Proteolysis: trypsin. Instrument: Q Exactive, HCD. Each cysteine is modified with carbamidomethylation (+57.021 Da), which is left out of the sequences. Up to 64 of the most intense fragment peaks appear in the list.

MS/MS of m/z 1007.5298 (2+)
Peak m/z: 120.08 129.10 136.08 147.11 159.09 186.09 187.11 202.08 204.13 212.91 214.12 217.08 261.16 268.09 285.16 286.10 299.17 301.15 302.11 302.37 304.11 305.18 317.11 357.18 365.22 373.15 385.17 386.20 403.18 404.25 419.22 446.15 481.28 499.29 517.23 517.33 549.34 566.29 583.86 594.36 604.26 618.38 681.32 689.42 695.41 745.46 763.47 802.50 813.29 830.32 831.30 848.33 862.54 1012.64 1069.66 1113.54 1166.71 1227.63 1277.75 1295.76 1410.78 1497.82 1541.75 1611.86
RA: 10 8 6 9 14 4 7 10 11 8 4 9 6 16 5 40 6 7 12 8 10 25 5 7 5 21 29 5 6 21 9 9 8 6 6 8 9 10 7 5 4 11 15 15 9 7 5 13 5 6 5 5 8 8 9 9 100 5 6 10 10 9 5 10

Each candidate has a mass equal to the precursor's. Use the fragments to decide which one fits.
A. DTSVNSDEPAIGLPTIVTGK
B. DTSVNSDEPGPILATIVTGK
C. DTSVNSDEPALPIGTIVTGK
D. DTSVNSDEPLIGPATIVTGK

Candidate B, DTSVNSDEPGPILATIVTGK. b and y ions with a match: 19 for A, 22 for B, 19 for C and 20 for D.

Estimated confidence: 0.90
Peaks accounted for: 129.10 (y1-H2O), 147.11 (y1), 187.11 (y2-NH3), 202.08 (internal NS), 204.13 (y2), 214.12 (internal VN), 217.08 (b2), 286.10 (b3-H2O), 301.15 (internal SVN), 304.11 (b3), 305.18 (y3), 317.11 (internal NSD), 365.22 (internal PGPI), 385.17 (b4-H2O), 403.18 (b4), 404.25 (y4), 446.15 (internal NSDE), 517.23 (b5), 517.33 (y5), 549.34 (internal PGPILA), 583.86 (y12++), 604.26 (b6), 618.38 (y6), 689.42 (y7), 802.50 (y8), 830.32 (b8-H2O), 831.30 (b8-NH3), 848.33 (b8), 1012.64 (y10), 1069.66 (y11), 1166.71 (y12), 1277.75 (y13-H2O), 1295.76 (y13), 1410.78 (y14), 1497.82 (y15), 1611.86 (y16)